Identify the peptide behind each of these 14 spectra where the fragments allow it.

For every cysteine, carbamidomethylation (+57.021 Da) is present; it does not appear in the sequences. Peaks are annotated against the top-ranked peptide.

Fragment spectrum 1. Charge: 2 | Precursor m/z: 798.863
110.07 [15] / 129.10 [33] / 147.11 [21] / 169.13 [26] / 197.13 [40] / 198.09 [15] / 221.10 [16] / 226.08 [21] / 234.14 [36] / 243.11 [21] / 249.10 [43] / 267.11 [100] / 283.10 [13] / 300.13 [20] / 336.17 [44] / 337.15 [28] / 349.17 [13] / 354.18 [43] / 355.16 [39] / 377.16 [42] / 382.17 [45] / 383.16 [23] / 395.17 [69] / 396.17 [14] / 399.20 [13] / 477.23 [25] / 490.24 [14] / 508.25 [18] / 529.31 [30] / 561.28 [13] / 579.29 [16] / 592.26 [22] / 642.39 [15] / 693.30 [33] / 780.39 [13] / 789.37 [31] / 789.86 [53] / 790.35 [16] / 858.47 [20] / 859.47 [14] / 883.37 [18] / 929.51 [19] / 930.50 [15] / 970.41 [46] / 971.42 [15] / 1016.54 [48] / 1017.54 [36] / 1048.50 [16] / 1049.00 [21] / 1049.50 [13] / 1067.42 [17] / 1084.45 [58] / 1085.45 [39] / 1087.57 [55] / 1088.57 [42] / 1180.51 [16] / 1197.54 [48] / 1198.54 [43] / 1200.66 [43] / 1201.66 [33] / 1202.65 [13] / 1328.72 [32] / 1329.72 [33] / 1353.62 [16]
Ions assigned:
y1 +K 147.11
y6 858.47
y8 +LL 1084.45
y9 +N 1198.54
b2 +[Acetyl]-SL 243.11
b3 +R 399.20
b8 1087.57
y1-H2O 129.10
y8-NH3 1067.42
y9-H2O 1180.51
b3-NH3 382.17
precursor-H2O^2+ 789.86
immonium H 110.07
y6 isotope 859.47
y8 isotope 1085.45
b8 isotope 1088.57
Potential peptides:
- [Acetyl]-SLRNLLS[Phospho]T[Phospho]EPHK (very high, 98%)
Modifications: acetylation on the N-terminus, phosphorylation on S7 and phosphorylation on T8
Matched intensity: 27%
Cleavages seen: 6 of 11
Source protein: Putative zinc finger protein 705G (ZNF705G, A8MUZ8)
Order taken from the database: S1-L2, S7-T8, E9-H11

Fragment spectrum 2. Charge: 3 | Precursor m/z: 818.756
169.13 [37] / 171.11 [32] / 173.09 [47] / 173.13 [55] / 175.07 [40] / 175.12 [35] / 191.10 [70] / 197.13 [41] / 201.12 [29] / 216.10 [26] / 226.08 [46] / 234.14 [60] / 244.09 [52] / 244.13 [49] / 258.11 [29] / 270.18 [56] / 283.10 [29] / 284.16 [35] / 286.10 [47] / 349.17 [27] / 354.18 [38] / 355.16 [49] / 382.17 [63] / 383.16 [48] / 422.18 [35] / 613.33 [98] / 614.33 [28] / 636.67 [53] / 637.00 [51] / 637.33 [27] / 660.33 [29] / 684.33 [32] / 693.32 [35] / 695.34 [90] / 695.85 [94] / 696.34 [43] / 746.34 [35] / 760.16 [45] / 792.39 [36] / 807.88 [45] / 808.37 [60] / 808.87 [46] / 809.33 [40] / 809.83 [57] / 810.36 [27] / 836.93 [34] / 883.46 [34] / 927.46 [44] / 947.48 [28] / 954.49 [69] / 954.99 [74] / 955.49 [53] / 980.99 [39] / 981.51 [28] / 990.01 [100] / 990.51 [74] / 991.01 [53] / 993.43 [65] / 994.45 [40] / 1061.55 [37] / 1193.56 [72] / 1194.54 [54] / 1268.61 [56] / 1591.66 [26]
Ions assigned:
y8 947.48
y12^2+ 695.34
y17^2+ 980.99
b1 +[Acetyl]-K 171.11
b2 +L 284.16
b10 1193.56
b10 isotope 1194.54
Potential peptides:
- [Acetyl]-KLLPLTEEVQNSLKGLT[Phospho]SSM[Oxidation]K (very low, 15%)
- [Acetyl]-KLLPLTEEVQNSLKGLTS[Phospho]SM[Oxidation]K (very low, 15%)
- PEGLTSVLELGPEADQPEAAKFR (very low, 5%)
- [Acetyl]-KLLPLTEEVQNSLKGLTSS[Phospho]M[Oxidation]K (very low, 5%)

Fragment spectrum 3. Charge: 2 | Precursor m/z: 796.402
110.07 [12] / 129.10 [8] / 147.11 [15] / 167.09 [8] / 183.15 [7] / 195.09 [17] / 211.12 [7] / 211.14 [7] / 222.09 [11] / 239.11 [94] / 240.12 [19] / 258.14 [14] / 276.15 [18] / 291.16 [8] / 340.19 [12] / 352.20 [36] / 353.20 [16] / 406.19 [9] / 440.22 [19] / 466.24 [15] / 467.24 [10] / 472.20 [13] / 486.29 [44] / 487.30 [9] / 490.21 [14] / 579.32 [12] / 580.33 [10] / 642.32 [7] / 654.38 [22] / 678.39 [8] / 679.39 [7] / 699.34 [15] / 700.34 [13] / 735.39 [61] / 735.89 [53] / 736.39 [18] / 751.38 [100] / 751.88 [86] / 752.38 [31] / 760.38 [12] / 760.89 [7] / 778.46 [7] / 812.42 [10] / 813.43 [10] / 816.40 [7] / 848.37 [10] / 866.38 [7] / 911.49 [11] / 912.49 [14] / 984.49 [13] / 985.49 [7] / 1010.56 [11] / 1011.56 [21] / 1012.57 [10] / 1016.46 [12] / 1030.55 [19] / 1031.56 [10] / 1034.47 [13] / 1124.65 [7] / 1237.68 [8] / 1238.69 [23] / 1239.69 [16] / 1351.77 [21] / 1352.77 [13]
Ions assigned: no ion series assigned
Potential peptides: unknown

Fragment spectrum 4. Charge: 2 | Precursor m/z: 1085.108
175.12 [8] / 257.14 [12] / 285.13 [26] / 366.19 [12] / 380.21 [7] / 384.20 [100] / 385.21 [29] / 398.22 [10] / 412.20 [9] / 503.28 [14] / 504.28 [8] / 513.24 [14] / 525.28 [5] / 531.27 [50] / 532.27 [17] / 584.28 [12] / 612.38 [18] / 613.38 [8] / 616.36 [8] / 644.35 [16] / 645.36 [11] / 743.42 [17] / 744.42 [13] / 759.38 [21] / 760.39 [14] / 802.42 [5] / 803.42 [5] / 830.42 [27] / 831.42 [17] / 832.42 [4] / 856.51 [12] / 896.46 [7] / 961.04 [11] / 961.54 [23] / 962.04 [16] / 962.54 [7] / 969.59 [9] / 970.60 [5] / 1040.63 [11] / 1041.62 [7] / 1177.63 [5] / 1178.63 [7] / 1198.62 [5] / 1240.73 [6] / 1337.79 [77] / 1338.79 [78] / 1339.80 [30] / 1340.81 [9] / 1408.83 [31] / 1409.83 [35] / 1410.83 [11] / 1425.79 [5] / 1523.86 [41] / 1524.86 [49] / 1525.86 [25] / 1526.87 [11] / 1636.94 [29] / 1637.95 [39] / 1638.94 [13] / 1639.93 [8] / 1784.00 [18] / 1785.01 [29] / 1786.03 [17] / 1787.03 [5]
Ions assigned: no ion series assigned
Potential peptides: unassigned

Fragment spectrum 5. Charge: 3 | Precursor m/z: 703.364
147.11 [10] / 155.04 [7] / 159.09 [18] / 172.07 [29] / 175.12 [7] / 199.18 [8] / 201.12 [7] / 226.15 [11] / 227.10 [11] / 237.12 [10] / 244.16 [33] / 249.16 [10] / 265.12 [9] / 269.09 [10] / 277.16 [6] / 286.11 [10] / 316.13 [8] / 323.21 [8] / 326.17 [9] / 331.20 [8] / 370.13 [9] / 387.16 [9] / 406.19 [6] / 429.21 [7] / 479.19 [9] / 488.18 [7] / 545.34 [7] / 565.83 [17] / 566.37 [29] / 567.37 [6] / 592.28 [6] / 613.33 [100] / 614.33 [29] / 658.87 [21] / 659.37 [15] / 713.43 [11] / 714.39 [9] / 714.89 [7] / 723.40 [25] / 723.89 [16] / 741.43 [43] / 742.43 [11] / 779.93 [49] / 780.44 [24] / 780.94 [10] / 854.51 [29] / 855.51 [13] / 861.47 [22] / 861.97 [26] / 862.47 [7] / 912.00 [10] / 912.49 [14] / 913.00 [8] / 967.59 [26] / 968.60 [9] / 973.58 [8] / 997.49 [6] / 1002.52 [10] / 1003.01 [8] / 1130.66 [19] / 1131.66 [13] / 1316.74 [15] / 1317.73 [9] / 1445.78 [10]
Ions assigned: no ion series assigned
Potential peptides: none found

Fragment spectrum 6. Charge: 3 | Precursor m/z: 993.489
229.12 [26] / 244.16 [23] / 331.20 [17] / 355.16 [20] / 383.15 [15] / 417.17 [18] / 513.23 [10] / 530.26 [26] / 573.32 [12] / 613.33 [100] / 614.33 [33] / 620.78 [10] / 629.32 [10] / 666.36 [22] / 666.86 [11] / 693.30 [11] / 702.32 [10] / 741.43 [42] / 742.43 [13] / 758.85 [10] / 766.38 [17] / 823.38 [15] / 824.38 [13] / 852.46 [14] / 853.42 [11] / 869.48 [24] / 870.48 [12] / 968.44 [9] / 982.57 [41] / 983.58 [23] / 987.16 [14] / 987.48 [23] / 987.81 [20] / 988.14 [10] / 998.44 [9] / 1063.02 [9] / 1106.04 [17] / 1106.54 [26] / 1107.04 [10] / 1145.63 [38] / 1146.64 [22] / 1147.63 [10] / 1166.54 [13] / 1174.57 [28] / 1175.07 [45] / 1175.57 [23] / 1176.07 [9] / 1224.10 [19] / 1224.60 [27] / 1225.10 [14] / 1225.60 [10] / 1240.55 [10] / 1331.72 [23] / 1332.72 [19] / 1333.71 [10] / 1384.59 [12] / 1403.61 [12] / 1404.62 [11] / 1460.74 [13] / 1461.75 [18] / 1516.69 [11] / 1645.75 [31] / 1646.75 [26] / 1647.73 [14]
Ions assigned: no ion series assigned
Potential peptides: no confident match

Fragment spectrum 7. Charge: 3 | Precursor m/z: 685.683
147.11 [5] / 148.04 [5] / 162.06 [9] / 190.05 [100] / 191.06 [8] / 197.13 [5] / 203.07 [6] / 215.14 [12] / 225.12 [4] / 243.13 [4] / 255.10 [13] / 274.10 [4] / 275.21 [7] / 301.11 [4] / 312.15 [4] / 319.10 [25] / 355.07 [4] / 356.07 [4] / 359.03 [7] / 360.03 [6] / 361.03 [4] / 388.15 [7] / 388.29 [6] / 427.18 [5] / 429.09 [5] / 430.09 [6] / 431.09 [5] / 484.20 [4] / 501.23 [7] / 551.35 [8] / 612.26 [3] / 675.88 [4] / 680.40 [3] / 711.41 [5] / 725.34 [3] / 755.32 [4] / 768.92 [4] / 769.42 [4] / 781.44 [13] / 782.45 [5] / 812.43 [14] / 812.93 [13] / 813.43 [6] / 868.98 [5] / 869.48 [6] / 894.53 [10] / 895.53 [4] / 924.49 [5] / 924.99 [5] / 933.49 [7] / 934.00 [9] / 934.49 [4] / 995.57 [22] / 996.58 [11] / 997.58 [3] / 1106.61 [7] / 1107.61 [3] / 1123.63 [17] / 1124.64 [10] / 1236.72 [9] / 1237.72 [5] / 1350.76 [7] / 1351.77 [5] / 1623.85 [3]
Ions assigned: no ion series assigned
Potential peptides: unknown

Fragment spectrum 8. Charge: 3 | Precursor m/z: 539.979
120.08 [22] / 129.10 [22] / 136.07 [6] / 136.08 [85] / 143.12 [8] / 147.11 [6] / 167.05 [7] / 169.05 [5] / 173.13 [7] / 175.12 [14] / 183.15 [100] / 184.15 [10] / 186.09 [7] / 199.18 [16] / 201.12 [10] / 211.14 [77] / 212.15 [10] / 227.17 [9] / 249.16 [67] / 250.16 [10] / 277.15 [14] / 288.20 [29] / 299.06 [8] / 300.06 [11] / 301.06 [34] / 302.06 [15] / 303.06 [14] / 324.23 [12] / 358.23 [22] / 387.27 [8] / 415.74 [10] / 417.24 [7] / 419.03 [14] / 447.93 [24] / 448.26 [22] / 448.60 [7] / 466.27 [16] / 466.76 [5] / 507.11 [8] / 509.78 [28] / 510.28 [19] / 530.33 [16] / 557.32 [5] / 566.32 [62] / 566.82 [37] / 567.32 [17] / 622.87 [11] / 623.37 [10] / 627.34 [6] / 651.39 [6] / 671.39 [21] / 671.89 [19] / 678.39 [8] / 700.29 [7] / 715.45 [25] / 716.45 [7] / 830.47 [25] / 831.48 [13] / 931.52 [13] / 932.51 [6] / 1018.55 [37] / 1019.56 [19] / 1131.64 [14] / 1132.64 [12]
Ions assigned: no ion series assigned
Potential peptides: no reliable match

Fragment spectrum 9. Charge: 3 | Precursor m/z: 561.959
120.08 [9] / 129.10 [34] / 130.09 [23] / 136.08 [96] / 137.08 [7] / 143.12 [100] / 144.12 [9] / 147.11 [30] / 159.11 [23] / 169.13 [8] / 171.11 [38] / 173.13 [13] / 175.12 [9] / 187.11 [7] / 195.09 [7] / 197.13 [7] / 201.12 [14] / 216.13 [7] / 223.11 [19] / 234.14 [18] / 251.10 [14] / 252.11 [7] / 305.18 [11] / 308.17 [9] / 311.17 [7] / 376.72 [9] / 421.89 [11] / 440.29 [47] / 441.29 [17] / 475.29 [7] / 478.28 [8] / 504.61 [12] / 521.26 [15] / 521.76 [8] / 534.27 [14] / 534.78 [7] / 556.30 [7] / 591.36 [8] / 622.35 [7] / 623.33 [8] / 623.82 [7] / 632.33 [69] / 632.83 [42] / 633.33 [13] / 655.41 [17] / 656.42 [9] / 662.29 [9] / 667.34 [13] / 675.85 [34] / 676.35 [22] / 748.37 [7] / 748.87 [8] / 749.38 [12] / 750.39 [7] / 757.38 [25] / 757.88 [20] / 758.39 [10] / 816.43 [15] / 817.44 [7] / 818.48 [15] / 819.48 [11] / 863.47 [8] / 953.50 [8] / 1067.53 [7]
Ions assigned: no ion series assigned
Potential peptides: none found

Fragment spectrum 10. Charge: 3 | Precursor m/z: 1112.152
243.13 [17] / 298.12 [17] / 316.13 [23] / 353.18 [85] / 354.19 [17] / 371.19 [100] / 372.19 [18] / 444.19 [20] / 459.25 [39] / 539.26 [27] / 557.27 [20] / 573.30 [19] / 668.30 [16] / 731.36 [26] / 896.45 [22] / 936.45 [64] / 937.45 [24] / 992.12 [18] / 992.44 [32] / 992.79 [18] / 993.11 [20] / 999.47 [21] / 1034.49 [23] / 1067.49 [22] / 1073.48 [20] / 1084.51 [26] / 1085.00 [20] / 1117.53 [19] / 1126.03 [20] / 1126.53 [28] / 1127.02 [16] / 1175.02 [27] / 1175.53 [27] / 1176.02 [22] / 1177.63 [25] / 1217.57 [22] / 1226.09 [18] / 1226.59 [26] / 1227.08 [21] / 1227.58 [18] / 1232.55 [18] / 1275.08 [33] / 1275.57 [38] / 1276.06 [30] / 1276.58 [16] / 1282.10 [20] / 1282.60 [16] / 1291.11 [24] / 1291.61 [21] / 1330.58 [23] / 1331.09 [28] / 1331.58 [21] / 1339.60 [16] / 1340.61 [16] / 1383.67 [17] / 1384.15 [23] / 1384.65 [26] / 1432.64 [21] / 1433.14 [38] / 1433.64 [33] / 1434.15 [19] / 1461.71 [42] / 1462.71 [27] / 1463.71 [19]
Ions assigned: no ion series assigned
Potential peptides: no reliable match

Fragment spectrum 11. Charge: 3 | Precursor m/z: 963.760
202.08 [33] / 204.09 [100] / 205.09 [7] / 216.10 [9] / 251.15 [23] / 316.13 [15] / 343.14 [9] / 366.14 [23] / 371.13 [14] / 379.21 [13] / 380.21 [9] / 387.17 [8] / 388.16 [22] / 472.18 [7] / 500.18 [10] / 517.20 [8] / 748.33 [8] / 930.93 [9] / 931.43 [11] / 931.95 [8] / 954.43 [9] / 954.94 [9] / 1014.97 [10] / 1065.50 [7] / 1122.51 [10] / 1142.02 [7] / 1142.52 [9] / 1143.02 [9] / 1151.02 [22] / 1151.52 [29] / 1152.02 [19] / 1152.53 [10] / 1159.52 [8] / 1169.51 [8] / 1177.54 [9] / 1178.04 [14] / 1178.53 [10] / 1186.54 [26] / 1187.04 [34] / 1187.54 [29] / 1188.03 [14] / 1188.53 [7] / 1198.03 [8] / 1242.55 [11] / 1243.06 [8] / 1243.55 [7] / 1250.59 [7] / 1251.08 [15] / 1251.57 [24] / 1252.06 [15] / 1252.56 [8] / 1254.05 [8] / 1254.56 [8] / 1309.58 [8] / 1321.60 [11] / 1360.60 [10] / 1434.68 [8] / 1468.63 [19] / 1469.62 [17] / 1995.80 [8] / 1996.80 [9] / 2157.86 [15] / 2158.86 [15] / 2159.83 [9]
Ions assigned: no ion series assigned
Potential peptides: unassigned

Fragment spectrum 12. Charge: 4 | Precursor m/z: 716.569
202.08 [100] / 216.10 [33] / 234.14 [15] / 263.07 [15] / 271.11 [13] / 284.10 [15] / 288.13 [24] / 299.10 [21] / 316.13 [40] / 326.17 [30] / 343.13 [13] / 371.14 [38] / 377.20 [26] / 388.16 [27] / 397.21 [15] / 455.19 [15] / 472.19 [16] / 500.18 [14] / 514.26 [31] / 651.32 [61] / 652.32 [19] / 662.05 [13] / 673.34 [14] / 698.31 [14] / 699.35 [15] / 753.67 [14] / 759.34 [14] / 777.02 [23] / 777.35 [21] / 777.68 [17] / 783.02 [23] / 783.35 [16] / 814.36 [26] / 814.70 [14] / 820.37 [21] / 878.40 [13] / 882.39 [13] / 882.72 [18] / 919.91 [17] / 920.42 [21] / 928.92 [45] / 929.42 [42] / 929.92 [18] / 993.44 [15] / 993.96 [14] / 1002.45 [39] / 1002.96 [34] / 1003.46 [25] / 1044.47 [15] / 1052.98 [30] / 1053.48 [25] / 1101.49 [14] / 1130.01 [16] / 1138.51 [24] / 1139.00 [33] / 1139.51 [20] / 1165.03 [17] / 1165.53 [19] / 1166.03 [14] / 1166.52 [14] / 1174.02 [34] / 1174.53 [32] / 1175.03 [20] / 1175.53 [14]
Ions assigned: no ion series assigned
Potential peptides: no reliable match

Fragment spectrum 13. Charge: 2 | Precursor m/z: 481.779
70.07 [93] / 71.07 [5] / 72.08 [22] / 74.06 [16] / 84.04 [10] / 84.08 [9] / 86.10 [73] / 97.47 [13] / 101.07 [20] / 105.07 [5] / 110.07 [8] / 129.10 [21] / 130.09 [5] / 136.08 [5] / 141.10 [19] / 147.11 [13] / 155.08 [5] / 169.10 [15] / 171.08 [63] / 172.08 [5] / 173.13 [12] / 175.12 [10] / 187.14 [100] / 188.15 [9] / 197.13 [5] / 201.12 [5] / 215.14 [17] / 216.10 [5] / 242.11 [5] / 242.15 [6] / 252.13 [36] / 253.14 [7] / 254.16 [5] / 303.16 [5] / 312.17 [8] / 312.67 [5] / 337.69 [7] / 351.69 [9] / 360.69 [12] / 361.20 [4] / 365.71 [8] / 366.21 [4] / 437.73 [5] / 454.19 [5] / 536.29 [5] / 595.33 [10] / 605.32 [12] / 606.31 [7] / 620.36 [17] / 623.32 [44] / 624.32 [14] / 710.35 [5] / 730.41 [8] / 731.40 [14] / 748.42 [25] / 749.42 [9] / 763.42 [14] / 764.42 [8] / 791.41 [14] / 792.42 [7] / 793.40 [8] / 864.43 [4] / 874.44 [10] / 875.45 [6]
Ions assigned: no ion series assigned
Potential peptides: unidentified

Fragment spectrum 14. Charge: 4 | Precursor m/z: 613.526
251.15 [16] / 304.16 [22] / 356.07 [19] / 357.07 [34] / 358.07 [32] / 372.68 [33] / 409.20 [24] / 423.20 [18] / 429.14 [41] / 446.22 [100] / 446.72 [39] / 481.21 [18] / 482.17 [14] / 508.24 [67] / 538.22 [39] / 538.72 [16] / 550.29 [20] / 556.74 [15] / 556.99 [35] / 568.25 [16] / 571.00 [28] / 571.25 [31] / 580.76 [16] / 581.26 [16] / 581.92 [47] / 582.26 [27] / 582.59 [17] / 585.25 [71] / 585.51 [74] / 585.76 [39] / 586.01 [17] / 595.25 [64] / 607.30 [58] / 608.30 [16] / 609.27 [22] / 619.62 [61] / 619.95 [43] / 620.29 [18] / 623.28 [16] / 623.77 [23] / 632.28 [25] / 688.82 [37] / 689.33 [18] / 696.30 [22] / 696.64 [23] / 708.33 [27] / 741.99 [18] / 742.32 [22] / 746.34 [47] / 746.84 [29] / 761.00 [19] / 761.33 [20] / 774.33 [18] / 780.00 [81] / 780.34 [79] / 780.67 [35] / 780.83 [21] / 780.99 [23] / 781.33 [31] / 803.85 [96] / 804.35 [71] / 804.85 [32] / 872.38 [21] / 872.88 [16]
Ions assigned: no ion series assigned
Potential peptides: not identified

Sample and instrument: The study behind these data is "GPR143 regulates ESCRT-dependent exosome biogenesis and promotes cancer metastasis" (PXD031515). Sample species: Homo sapiens. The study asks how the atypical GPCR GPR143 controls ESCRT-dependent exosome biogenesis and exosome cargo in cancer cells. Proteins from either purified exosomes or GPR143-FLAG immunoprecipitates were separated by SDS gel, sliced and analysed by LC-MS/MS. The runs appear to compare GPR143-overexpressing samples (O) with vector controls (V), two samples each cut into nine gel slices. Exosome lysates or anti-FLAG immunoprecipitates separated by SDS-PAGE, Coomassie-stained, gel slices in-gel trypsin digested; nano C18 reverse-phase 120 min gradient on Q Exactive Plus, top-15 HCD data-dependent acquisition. Fragments were measured at unit resolution, so match them within 0.5 m/z.